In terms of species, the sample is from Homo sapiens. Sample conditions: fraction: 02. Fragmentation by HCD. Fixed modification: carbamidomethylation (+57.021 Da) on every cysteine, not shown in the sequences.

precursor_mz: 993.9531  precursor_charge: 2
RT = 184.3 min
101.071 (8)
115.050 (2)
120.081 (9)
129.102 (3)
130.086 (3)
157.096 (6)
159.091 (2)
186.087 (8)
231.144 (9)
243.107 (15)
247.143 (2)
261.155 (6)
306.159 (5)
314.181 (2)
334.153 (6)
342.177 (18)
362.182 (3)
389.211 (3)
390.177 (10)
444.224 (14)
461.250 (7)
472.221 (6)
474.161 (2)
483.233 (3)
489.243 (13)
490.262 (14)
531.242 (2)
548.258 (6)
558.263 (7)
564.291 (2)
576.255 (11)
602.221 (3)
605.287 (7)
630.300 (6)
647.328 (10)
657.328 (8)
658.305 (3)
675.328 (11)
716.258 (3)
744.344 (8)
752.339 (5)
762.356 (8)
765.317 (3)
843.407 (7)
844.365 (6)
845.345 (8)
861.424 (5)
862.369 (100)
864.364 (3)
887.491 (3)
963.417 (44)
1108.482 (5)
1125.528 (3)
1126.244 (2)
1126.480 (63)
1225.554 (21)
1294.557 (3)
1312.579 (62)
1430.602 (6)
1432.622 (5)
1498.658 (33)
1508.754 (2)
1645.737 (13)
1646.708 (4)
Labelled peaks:
mz,ion
101.07,Imm-Q
115.05,internal GG
120.08,Imm-F
129.10,a2
130.09,y1-NH3
157.10,b2
159.09,Imm-W
186.09,internal GQ
243.11,internal QN
261.16,y2
306.16,internal FW-CO
314.18,a4
334.15,internal FW
342.18,b4
389.21,y3
390.18,internal GGQF
461.25,a5
472.22,b5-NH3
474.16,internal TPCD
489.24,b5
490.26,y4
602.22,internal PCDTQ
605.29,y5
647.33,a6
658.31,b6-NH3
675.33,b6
744.34,b7-H2O
762.36,b7
765.32,y6
843.41,b8-H2O
844.37,y7-H2O
845.35,y7-NH3
861.42,b8
862.37,y7
963.42,y8
1108.48,y9-H2O
1125.53,b10
1126.48,y9
1225.55,y10
1294.56,y11-H2O
1312.58,y11
1498.66,y12
1645.74,y13
Matches:
* VGGQFWSVYTPCDTQNK, probability 0.99
Chemical formula: C88H127N23O28S | Precursor error: -1.3 ppm | Explained intensity: 84% | Cleavages seen: 13 of 16 | Protein match: Dipeptidase 1 (DPEP1, P16444) | Organism: Homo sapiens | Order not fixed by the main ion series: V1-G2, G3-Q4, N16-K17